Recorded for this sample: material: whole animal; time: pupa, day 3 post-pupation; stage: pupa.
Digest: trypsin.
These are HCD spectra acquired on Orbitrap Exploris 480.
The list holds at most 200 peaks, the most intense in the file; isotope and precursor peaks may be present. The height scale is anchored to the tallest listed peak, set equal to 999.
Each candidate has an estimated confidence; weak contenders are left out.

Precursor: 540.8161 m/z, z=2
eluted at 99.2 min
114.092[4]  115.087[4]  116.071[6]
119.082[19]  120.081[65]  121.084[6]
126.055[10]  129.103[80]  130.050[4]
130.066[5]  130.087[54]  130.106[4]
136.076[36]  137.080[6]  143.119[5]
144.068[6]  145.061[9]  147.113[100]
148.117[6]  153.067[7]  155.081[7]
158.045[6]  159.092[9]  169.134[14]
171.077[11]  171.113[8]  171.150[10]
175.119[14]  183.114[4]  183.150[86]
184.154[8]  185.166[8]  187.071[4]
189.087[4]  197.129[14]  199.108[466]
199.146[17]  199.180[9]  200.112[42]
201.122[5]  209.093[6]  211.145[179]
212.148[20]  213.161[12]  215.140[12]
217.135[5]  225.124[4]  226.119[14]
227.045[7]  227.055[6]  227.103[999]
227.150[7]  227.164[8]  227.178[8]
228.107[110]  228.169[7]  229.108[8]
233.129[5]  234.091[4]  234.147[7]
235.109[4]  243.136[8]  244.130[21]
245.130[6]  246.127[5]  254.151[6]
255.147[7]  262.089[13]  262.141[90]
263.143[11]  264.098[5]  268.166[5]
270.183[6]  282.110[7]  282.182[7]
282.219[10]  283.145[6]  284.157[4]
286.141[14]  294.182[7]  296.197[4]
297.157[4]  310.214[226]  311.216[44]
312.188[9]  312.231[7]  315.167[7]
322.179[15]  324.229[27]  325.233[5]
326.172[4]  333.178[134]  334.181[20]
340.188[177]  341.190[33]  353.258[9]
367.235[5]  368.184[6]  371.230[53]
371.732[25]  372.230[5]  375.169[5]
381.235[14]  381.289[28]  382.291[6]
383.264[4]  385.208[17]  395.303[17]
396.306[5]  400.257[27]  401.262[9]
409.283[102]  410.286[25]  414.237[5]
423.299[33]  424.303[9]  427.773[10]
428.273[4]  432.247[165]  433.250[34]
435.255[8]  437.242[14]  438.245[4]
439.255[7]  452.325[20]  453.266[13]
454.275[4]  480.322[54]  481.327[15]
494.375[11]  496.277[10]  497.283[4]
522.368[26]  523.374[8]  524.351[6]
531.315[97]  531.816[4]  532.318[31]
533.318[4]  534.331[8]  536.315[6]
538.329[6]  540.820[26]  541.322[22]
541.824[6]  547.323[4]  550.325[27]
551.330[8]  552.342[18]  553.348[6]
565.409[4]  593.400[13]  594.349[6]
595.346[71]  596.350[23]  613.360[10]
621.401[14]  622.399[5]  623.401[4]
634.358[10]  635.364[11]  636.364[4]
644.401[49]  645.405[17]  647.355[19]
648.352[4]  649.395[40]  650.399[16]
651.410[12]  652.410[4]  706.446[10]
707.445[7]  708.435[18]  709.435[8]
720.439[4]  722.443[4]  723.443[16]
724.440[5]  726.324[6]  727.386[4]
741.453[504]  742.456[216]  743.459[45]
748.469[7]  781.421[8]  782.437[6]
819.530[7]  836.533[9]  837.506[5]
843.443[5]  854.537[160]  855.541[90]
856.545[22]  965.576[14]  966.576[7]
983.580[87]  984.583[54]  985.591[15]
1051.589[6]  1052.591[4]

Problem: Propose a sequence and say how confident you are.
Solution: PELPLVVADK (90%)

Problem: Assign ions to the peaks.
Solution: {"147.11": "y1", "262.14": "y2", "333.18": "y3", "432.25": "y4", "531.32": "y5", "644.40": "y6", "741.45": "y7", "371.23": "y7 2+", "854.54": "y8", "427.77": "y8 2+", "983.58": "y9", "227.10": "b2", "340.19": "b3", "437.24": "b4", "550.33": "b5", "649.40": "b6", "748.47": "b7", "129.10": "y1-H2O", "130.09": "y1-NH3", "244.13": "y2-H2O", "315.17": "y3-H2O", "414.24": "y4-H2O", "723.44": "y7-H2O", "836.53": "y8-H2O", "837.51": "y8-NH3", "965.58": "y9-H2O", "209.09": "b2-H2O", "322.18": "b3-H2O", "199.11": "a2", "621.40": "a6", "540.82": "prec 2+", "143.12": "int VA-CO", "171.11": "int VA", "171.15": "int VV-CO", "183.15": "int LP-CO", "185.17": "int LV-CO", "187.07": "int AD", "199.15": "int VV", "211.15": "int LP", "213.16": "int LV", "215.14": "int EL-CO", "225.12": "int EL-H2O", "243.14": "int EL", "270.18": "int VVA", "286.14": "int VAD", "310.21": "int PLV", "312.23": "int LVV", "324.23": "int LPL", "383.26": "int LVVA", "385.21": "int VVAD", "409.28": "int PLVV", "423.30": "int LPLV", "480.32": "int PLVVA", "595.35": "int PLVVAD", "148.12": "y1 iso1", "184.15": "int LP-CO iso1", "200.11": "a2 iso1", "212.15": "int LP iso1", "263.14": "y2 iso1", "311.22": "int PLV iso1", "325.23": "int LPL iso1", "334.18": "y3 iso1", "341.19": "b3 iso1", "371.73": "y7 2+ iso1", "410.29": "int PLVV iso1", "424.30": "int LPLV iso1", "428.27": "y8 2+ iso1", "433.25": "y4 iso1", "438.25": "b4 iso1", "481.33": "int PLVVA iso1", "532.32": "y5 iso1", "533.32": "y5 iso2", "541.32": "prec 2+ iso1", "541.82": "prec 2+ iso2", "551.33": "b5 iso1", "596.35": "int PLVVAD iso1", "622.40": "a6 iso1", "645.41": "y6 iso1", "650.40": "b6 iso1", "724.44": "y7-H2O iso1", "742.46": "y7 iso1", "743.46": "y7 iso2", "855.54": "y8 iso1", "856.55": "y8 iso2", "966.58": "y9-H2O iso1", "984.58": "y9 iso1", "985.59": "y9 iso2"}

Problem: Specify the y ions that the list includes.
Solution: y1, y2, y3, y4, y5, y6, y7, y8 and y9.

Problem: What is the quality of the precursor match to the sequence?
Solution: m/z calculated: 540.8186. Resulting error: -4.6 ppm.

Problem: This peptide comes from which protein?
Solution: Large ribosomal subunit protein uL4 C-terminal domain-containing protein (692659, A0A8R2C6L3), residues 151 to 160 (not unique: other genes encoding it, 1).

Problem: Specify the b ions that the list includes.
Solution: b2, b3, b4, b5, b6 and b7.